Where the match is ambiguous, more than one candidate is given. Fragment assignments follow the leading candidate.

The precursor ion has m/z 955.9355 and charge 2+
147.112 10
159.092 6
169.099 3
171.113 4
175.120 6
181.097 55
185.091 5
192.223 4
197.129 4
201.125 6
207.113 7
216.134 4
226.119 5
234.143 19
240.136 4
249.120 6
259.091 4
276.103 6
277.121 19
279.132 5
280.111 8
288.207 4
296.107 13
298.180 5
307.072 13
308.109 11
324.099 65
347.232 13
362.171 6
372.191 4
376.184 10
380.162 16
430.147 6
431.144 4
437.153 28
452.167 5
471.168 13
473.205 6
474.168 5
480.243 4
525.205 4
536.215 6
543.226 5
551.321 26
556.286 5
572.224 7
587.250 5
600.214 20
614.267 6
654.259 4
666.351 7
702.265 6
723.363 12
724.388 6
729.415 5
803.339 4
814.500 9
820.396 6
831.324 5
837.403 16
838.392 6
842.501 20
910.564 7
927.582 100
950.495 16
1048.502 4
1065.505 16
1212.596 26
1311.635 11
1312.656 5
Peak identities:
147.112	y1
234.143	y2
347.232	y3
551.321	y5
666.351	y6
723.363	y7
837.403	y8
950.495	y9
1065.505	y10
1212.596	y11
1311.635	y12
324.099	b2
471.168	b3
600.214	b4
216.134	y2-H2O
820.396	y8-NH3
1048.502	y10-NH3
296.107	a2
362.171	internal-VFD
376.184	internal-FEV
536.215	internal-C[+57.0215]FEV
Putative peptide: YC[+57.0215]FEVFDLNGDGFISK
Probability correct: 99%
Modifications: carbamidomethylation on C2
Elemental formula: C88H123N19O27S
Theoretical neutral mass: 1909.8557 Da
Share of listed intensity explained: 40%
Neutral mass: 1909.856 Da
Order taken from the database: Y1-C2, G12-F13

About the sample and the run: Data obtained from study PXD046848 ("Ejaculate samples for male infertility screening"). In terms of species, the sample is from Homo sapiens. Sample details: material: spermatozoa; clinical group: healthy normozoospermic fertile. Proteolytic enzyme: trypsin. Mass spectrometer used: Q Exactive HF.